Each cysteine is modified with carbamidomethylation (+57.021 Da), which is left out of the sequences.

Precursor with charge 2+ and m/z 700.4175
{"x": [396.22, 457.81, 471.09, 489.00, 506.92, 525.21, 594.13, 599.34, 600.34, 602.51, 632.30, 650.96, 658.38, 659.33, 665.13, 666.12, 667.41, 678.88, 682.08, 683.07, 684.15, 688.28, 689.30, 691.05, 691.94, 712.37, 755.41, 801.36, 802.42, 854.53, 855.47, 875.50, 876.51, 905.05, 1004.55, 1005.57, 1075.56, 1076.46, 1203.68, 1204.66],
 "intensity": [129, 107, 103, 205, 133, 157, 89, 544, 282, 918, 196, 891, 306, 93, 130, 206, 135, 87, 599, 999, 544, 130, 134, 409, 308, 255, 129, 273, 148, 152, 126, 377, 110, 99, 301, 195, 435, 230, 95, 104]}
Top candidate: VPKAEYIPTIIR - 0.99
Chemical formula: C66H110N16O17 | Theoretical neutral mass: 1398.8235 Da | Mass error: -2.2 ppm | Bond coverage: 7 of 11 | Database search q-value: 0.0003 | Observed mass: 1398.820 Da | Residues the ladder does not order: P8-R12
Assignments: b_4 (396.22); b_5 (525.21); y_5 (599.34); y_5 isotope (600.34); y_10++ (602.51); y_11++ (650.96); b_6 (688.28); precursor-H2O++ (691.05); y_6 (712.37); b_7 (801.36); b_7 isotope (802.42); y_7 (875.50); y_7 isotope (876.51); y_8 (1004.55); y_8 isotope (1005.57); y_9 (1075.56); y_9 isotope (1076.46); y_10 (1203.68)

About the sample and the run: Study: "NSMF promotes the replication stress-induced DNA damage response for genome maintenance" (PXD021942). Biological source: Homo sapiens. Sample conditions: strain: HEK293T; material: cell lysate; extract: FLAG-M2 immunoprecipitation, in-gel digest. Protease: trypsin. For these measurements the instrument was Orbitrap Fusion Lumos and fragmentation was done by CID. Expect fragment mass errors of up to 0.5 m/z.